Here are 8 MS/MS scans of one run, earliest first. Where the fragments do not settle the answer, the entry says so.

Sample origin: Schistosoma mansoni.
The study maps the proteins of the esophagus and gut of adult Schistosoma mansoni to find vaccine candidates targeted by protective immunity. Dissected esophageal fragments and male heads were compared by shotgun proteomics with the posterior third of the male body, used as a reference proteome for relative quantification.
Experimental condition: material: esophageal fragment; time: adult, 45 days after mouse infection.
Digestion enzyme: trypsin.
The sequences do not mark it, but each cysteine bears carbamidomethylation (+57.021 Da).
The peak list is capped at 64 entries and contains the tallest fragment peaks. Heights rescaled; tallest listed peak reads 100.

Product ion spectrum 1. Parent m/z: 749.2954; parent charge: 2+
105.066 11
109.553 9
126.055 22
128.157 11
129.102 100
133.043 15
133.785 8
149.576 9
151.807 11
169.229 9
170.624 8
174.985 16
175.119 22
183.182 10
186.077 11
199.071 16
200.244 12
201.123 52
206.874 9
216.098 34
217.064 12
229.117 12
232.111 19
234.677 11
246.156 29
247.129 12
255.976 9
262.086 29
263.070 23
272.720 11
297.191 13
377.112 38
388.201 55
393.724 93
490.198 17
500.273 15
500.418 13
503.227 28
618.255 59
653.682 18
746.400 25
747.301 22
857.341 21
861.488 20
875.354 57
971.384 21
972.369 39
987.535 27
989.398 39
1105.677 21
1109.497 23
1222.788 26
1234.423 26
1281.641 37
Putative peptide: KCVDDEQNM[Oxidation]DLD
P(correct): 0.99
Other candidates: nothing close
Labelled peaks:
133.043  C(cam) immonium
229.117  y2-H2O
247.129  y2
377.112  internal NM[Oxidation]D
388.201  b3
490.198  internal NM[Oxidation]DL
503.227  b4
618.255  b5
747.301  b6
857.341  b7-H2O
875.354  b7
971.384  b8-H2O
972.369  b8-NH3
989.398  b8
1234.423  b10-NH3

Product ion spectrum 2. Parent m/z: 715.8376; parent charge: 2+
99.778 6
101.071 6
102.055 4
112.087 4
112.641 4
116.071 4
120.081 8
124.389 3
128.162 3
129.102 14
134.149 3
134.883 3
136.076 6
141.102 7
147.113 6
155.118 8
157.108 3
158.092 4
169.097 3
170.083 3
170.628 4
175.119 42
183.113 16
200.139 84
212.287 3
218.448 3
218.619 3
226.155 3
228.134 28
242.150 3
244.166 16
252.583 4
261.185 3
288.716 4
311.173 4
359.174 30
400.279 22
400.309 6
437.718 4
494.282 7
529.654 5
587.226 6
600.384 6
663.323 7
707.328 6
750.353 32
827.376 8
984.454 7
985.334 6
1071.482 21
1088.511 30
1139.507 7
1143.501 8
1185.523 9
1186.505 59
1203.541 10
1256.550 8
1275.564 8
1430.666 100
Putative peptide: NIDSSFSGEYRR
P(correct): 0.90
Other candidates: nothing close
Labelled peaks:
102.055  E immonium
112.087  R-NH3 immonium
120.081  F immonium
136.076  Y immonium
157.108  y1-H2O
158.092  y1-NH3
175.119  y1
200.139  a2
228.134  b2
494.282  y3
663.323  y5-NH3
707.328  prec-NH3++
750.353  y6-NH3
984.454  y8-NH3
1071.482  y9-NH3
1088.511  y9
1185.523  y10-H2O
1186.505  y10-NH3
1203.541  y10
1256.550  b11
1430.666  prec

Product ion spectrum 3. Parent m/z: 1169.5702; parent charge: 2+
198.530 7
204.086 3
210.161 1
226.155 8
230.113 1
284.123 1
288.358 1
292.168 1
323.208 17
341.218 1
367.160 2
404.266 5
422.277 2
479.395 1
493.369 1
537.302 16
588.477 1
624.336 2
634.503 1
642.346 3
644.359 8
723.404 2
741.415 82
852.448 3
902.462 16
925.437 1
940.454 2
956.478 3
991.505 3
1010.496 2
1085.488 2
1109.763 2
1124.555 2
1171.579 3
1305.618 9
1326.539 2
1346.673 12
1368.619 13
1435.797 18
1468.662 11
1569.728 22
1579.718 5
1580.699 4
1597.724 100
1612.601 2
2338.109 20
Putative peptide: SAAPGETVSRPDHYEPPKVDSV
P(correct): 0.90
Other candidates: nothing close
Labelled peaks:
226.155  internal PK
230.113  b3
284.123  internal PGE
323.208  internal PPK
422.277  internal PPKV
537.302  internal PPKVD
624.336  internal PPKVDS
644.359  y6
723.404  y7-H2O
741.415  y7
852.448  y8-H2O
956.478  b10
1305.618  b13
1569.728  a15
1579.718  b15-H2O
1580.699  b15-NH3
1597.724  b15

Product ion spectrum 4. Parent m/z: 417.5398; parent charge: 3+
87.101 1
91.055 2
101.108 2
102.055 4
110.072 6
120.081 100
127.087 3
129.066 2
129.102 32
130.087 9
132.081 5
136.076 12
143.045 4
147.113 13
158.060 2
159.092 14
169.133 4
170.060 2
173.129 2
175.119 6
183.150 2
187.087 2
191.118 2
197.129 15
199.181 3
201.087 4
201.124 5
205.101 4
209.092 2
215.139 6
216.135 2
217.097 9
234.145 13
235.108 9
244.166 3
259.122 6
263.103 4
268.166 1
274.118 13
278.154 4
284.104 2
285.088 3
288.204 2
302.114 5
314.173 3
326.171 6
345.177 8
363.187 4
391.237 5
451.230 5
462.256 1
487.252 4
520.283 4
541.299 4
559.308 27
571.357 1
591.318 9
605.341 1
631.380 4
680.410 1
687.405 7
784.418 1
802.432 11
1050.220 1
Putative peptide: FDWDKPVESK
P(correct): 0.99
Other candidates: nothing close
Labelled peaks:
101.108  K immonium
102.055  E immonium
120.081  F immonium
129.102  y1-H2O
130.087  y1-NH3
147.113  y1
159.092  W immonium
169.133  internal PV-CO
197.129  internal PV
216.135  y2-H2O
234.145  y2
235.108  a2
263.103  b2
274.118  internal DW-CO
302.114  internal DW
326.171  internal PVE
345.177  y3-H2O
363.187  y3
462.256  y4
541.299  y5-H2O
559.308  y5
687.405  y6
784.418  y7-H2O
802.432  y7
Another precursor seems to contribute: ELAELMK (2+), giving y2 278.154, b3 314.173, y3 391.237, y4 520.283, y5 591.318

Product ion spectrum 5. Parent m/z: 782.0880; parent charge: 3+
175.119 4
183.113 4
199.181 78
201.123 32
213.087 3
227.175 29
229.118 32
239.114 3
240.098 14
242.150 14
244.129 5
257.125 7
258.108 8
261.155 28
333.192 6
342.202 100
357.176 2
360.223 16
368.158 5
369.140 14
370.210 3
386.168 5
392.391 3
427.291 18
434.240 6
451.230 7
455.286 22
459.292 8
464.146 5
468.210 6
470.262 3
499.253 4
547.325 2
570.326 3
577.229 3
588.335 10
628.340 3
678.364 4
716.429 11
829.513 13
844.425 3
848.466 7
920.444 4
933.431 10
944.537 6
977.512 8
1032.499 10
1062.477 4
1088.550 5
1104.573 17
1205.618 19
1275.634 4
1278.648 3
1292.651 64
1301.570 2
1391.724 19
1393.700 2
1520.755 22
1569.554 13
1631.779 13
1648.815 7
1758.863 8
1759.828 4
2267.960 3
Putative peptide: LIDIIQQEVSTCDLKEVVNK
P(correct): 0.99
Other candidates: nothing close
Labelled peaks:
199.181  a2
201.123  internal ID-CO
227.175  b2
229.118  internal ID
240.098  internal QE-H2O
242.150  internal IQ
244.129  y2-NH3
257.125  internal QQ
258.108  internal QE
261.155  y2
342.202  b3
357.176  internal QEV
360.223  y3
368.158  internal QQE-H2O
370.210  internal IQQ
386.168  internal QQE
427.291  a4
455.286  b4
459.292  y4
464.146  internal STCD
470.262  internal DIIQ
499.253  internal IQQE
570.326  y5-H2O
588.335  y5
716.429  y6
829.513  y7
944.537  y8
1104.573  y9
1205.618  y10
1275.634  y11-NH3
1292.651  y11
1391.724  y12
1520.755  y13
1631.779  y14-NH3
1648.815  y14
1758.863  y15-H2O

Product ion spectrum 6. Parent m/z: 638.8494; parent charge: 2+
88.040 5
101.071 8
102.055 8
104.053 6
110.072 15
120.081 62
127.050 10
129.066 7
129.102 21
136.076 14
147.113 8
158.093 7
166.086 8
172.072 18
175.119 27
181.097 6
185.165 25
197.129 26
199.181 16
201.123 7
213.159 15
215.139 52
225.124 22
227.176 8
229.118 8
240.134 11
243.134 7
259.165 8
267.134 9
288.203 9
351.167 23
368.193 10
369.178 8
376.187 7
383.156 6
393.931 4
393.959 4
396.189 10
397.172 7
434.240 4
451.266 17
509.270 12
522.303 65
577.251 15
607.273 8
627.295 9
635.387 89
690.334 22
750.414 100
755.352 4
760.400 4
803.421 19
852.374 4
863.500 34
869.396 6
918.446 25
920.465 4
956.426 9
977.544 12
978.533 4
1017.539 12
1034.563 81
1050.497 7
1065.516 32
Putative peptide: ELGNLDIAYLR
P(correct): 0.99
Other candidates: nothing close
Labelled peaks:
88.040  D immonium
102.055  a1
136.076  Y immonium
158.093  y1-NH3
172.072  internal GN
175.119  y1
201.123  internal LD-CO
215.139  a2
225.124  b2-H2O
229.118  internal LD
243.134  b2
288.203  y2
396.189  b4-H2O
397.172  b4-NH3
434.240  y3-NH3
451.266  y3
509.270  b5-H2O
522.303  y4
635.387  y5
750.414  y6
863.500  y7
977.544  y8
1017.539  y9-NH3
1034.563  y9

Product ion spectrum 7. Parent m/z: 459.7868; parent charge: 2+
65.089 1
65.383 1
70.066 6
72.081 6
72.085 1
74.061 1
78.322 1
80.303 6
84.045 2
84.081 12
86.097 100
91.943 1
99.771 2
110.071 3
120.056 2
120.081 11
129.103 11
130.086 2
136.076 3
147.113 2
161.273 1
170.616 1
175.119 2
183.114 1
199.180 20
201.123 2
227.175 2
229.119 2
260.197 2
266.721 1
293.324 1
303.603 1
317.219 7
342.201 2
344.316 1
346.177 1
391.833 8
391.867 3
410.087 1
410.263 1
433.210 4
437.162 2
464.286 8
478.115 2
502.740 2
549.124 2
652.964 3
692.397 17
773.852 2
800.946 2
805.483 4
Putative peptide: LLDLFGLK
P(correct): 0.99
Other candidates: nothing close
Labelled peaks:
84.081  K-NH3 immonium
86.097  L/I immonium
120.081  F immonium
129.103  y1-H2O
130.086  y1-NH3
147.113  y1
199.180  a2
201.123  internal LD-CO
227.175  b2
229.119  internal LD
260.197  y2
317.219  y3
342.201  b3
433.210  internal DLFG
464.286  y4
692.397  y6
805.483  y7

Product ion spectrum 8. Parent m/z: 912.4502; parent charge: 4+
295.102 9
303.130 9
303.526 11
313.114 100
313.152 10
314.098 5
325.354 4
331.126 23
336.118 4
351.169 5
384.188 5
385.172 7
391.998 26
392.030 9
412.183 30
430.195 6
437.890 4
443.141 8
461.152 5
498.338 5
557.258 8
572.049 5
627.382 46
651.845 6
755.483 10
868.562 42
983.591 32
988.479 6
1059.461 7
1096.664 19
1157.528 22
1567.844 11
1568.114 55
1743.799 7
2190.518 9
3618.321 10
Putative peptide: [Acetyl]-SNSVEDSEIETNYHEVVDGFEKLDLKPELLR
P(correct): 0.60
Other candidates: none of these (0.40)
Labelled peaks:
303.130  a3
313.114  b3-H2O
314.098  b3-NH3
331.126  b3
412.183  b4-H2O
430.195  b4
461.152  internal EDSE
627.382  y5
755.483  y6
868.562  y7
983.591  y8
1096.664  y9